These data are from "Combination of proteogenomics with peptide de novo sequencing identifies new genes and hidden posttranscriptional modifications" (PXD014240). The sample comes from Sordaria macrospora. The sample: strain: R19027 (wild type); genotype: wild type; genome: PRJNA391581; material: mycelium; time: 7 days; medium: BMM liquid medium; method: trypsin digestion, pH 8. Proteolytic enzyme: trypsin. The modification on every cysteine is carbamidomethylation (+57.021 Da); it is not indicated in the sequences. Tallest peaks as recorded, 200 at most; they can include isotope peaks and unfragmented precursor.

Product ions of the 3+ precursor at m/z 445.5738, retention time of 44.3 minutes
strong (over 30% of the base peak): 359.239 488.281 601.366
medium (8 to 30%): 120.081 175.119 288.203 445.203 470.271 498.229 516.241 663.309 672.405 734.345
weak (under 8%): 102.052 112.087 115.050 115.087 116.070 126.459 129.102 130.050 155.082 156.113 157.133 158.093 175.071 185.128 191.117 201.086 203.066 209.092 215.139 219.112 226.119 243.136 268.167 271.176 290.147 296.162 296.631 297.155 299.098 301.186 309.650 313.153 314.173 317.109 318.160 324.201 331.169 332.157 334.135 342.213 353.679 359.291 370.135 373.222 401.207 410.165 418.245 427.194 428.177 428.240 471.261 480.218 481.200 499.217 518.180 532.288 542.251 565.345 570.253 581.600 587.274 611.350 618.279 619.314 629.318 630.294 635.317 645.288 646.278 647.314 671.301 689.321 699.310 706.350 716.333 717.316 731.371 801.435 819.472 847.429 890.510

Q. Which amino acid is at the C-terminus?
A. Arginine, i.e. R.

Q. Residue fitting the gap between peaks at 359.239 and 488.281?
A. Delta = 129.042; match: glutamate (E) (residue mass 129.043).

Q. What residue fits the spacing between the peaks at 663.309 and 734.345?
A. Taking the difference yields 71.036, in agreement with alanine (A), residue mass 71.037.

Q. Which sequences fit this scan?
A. {"DSNKAFALEALR": "99%"}

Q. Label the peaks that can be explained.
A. 112.087 -> immonium R-17, 120.081 -> immonium F, 157.133 -> internal AL-28, 158.093 -> y1-17, 175.071 -> a2, 175.119 -> y1, 185.128 -> internal AL, 191.117 -> internal AF-28, 201.086 -> internal EA, 203.066 -> b2, 219.112 -> internal AF, 271.176 -> y2-17, 288.203 -> y2, 290.147 -> internal AFA, 296.162 -> internal ALE-18, 299.098 -> b3-18, 301.186 -> y5^2+, 314.173 -> internal ALE, 317.109 -> b3, 332.157 -> b6^2+, 342.213 -> y3-17, 359.239 -> y3, 418.245 -> internal KAFA, 427.194 -> b4-18, 428.177 -> b4-17, 470.271 -> y4-18, 488.281 -> y4, 498.229 -> b5-18, 499.217 -> b5-17, 516.241 -> b5, 601.366 -> y5, 635.317 -> a6, 646.278 -> b6-17, 663.309 -> b6, 672.405 -> y6, 706.350 -> a7, 716.333 -> b7-18, 717.316 -> b7-17, 734.345 -> b7, 819.472 -> y7, 847.429 -> b8, 890.510 -> y8

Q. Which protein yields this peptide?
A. Uncharacterized protein (SMACR_05514, A0A8S8ZXK1), residues 142 to 153.

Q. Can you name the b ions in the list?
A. b2, b3, b5, b6, b7 and b8.